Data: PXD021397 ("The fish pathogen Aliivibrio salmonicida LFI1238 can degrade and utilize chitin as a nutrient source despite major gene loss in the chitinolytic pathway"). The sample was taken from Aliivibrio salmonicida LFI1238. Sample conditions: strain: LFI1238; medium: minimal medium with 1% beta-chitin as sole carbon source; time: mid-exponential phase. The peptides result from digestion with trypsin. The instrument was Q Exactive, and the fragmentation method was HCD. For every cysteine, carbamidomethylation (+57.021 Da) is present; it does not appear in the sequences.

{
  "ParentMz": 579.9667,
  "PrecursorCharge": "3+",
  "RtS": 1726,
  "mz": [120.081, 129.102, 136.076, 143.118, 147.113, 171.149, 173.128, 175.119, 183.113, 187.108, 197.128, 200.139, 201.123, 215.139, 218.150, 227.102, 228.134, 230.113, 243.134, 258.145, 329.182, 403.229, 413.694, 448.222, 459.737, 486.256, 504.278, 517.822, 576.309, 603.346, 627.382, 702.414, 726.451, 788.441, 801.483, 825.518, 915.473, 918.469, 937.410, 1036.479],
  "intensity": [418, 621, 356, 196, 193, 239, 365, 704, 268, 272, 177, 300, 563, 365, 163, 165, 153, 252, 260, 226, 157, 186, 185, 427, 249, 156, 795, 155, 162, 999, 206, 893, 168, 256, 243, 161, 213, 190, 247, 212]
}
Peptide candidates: {"KLSMSM[Oxidation]DQVVVTLDR": "55%", "KLSM[Oxidation]SMDQVVVTLDR": "35%"}
The site of the modification is ambiguous.
Protein's organism: Aliivibrio salmonicida | Neutral mass: 1736.878 Da
Fragment ions (top candidate): y5 (603.346), y6 (702.414), y4 (504.278), y1 (175.119), b8 (937.410), y7 (801.483), b9 (1036.479), y3 (403.229)